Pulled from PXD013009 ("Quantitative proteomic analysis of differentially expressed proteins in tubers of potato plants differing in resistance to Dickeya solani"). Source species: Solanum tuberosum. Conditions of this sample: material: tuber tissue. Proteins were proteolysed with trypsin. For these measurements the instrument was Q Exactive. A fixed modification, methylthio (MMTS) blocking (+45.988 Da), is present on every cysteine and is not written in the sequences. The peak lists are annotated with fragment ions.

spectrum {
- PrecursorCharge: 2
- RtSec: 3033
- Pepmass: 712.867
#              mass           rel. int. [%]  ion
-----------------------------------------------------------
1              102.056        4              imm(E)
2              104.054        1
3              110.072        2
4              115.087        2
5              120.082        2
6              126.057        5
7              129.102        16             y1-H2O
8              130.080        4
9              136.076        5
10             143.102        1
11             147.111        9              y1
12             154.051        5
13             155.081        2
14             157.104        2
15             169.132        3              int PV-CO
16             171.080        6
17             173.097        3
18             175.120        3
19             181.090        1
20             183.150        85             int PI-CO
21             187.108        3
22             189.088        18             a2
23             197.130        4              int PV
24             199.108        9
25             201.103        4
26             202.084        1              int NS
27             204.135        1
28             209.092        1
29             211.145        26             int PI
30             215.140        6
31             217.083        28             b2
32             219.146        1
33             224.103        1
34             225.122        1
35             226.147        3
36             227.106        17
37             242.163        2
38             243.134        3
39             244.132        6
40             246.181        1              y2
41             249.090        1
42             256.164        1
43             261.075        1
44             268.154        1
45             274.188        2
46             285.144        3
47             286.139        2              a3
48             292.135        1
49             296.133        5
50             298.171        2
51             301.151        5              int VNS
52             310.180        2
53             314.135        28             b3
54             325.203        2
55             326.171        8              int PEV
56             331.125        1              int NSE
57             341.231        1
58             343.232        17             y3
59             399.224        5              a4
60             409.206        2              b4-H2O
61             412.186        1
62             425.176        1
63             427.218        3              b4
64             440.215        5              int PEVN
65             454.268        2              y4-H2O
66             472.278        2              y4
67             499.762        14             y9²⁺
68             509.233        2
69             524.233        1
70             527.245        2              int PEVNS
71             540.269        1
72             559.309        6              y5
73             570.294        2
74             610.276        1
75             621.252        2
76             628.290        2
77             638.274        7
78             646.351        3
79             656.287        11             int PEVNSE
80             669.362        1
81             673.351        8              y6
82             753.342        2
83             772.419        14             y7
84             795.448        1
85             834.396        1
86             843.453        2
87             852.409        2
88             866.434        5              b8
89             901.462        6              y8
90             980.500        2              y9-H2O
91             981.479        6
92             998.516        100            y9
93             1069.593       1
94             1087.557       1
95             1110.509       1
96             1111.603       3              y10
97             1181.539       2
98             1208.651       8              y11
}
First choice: SEPIPEVNSEPVK
Match probability: 99%
PTMs: none
Formula: C62H101N15O23
Cleavages seen: 11 of 12
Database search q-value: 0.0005
Measured neutral mass: 1423.719 Da
Order taken from the database: S1-E2